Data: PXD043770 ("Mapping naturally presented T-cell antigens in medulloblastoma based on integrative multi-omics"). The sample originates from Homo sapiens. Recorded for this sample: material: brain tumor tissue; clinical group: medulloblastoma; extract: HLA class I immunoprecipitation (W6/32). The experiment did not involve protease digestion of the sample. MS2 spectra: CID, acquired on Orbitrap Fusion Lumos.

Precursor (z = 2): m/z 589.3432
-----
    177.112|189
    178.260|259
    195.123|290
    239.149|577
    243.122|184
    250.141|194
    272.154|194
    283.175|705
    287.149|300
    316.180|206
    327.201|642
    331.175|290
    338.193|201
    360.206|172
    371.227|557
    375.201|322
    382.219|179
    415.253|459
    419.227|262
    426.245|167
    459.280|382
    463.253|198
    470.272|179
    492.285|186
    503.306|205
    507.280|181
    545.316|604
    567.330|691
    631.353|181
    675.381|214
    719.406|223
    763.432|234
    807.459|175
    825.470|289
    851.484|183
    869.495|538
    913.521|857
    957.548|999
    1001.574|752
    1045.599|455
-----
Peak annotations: none made
Leading candidate: none found
Observed mass: 1176.672 Da